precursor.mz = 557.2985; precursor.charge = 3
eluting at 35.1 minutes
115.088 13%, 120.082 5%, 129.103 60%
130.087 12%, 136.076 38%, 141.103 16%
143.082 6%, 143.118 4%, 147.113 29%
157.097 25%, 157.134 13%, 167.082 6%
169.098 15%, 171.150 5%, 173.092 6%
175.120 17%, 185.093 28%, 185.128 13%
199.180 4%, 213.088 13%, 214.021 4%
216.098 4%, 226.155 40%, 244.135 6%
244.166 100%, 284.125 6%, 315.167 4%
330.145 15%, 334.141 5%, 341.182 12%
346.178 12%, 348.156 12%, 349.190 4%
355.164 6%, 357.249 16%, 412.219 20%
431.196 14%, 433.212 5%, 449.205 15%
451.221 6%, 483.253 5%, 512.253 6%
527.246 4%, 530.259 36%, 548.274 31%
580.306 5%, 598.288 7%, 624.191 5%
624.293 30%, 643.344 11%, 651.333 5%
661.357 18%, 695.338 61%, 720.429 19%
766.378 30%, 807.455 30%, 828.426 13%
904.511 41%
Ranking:
  APKDPDAAPSYTVIPK (prob. 0.98)
Modifications: none
Theoretical neutral mass: 1668.8723 Da
Share of listed intensity explained: 77%
Cleavages seen: 10 of 15
Neutral mass: 1668.874 Da
Labelled peaks: y1 147.113 | y2 244.166 | y3 357.249 | y6 720.429 | y7 807.455 | y8 904.511 | b2 169.098 | b4 412.219 | b6 624.293 | b7 695.338 | b8 766.378 | y1-H2O 129.103 | y1-NH3 130.087 | y2-H2O 226.155 | a2 141.103 | internal AA-CO 115.088 | internal AA 143.082 | internal PS-CO 157.097 | internal PS-H2O 167.082 | internal PS 185.093 | internal DP 213.088 | internal PDA 284.125 | internal PSY-H2O 330.145 | internal PKD 341.182 | internal PSY 348.156 | internal PDAA 355.164 | internal PSYT 449.205 | internal SYTV 451.221 | internal PSYTV 548.274 | internal PSYTVI 661.357 | Y immonium 136.076

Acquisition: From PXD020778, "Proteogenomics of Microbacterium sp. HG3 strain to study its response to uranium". organism=Microbacterium sp. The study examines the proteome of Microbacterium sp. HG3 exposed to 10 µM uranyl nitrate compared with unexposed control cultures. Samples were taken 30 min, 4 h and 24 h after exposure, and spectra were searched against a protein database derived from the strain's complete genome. Recorded for this sample: strain: HG3. Digested with trypsin. Acquisition instrument: Q Exactive HF.